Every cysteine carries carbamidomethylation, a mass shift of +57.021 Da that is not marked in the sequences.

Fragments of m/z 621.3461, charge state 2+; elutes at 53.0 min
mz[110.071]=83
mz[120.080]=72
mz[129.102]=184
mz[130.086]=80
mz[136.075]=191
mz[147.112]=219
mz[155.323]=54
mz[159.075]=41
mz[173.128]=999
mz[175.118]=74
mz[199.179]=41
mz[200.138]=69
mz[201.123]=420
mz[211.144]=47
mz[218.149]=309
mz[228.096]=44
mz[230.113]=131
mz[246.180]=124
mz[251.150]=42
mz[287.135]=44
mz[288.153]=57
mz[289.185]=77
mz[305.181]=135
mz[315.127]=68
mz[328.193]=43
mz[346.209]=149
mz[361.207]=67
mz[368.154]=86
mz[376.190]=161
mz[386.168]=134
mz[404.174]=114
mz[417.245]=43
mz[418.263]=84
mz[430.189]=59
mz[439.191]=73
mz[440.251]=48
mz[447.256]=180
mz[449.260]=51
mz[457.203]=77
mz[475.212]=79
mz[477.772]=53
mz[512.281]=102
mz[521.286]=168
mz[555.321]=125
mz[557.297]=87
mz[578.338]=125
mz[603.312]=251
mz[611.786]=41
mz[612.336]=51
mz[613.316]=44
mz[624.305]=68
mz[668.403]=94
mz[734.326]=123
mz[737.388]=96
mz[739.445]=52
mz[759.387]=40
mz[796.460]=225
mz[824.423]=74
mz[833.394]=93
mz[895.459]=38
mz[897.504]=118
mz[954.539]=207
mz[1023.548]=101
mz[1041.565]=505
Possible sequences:
1) SLSGTGALHISAK (99%)
PTMs: none | Formula: C53H92N16O18 | Error: +0.1 ppm | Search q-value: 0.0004 | Observed mass: 1240.678 Da
Labelled peaks: {"110.071": "imm(H)", "129.102": "y1-H2O", "130.086": "y1-NH3", "147.112": "y1", "159.075": "internal GT", "173.128": "a2", "200.138": "y2-H2O", "201.123": "b2", "218.149": "y2", "230.113": "internal TGA", "251.150": "internal LH", "287.135": "internal GTGA", "288.153": "b3", "305.181": "y3", "418.263": "y4", "440.251": "y9-H2O^2", "449.260": "y9^2", "477.772": "y10^2", "512.281": "y11-H2O^2", "521.286": "y11^2", "555.321": "y5", "612.336": "p-H2O^2", "668.403": "y6", "739.445": "y7", "796.460": "y8", "824.423": "b9", "897.504": "y9", "954.539": "y10", "1023.548": "y11-H2O", "1041.565": "y11"}

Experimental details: enzyme=trypsin. Fragment ions were generated by HCD.